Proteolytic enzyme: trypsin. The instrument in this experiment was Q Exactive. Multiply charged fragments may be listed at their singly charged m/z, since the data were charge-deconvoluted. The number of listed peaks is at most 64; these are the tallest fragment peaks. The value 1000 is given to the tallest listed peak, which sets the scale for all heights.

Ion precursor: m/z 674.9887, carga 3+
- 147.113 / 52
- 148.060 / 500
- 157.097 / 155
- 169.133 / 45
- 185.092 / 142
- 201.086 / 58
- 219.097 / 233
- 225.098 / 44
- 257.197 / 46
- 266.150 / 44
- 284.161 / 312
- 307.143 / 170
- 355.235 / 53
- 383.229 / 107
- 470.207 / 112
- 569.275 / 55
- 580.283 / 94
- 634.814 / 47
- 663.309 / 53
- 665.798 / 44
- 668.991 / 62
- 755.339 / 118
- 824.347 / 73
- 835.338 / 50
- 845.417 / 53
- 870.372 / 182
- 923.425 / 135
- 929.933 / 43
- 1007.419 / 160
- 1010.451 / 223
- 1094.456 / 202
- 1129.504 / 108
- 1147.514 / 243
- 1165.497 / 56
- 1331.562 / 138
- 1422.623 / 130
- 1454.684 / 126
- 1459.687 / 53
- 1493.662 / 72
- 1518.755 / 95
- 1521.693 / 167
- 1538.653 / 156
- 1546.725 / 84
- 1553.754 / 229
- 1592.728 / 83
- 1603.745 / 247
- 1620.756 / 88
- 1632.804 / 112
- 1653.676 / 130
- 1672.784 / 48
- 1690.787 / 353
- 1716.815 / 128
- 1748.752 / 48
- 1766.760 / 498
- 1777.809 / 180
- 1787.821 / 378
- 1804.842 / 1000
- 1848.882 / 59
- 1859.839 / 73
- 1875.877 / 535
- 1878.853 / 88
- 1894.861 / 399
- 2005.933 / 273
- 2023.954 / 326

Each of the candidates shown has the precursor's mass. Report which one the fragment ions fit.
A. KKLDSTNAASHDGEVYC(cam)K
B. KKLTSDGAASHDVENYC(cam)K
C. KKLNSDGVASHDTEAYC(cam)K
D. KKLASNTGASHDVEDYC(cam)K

The answer is A, KKLDSTNAASHDGEVYC(cam)K.

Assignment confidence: almost certain, 99%
What each peak is:
y1: 147.113
b2: 257.197
y2: 307.143
y3: 470.207
y4: 569.275
b12++: 634.814
parent-H2O+++: 668.991
y6: 755.339
y7: 870.372
y8: 1007.419
y9: 1094.456
y10: 1165.497
b14: 1454.684
y14: 1538.653
b15: 1553.754
y15: 1653.676
b16: 1716.815
y16-H2O: 1748.752
y16: 1766.760
y17: 1894.861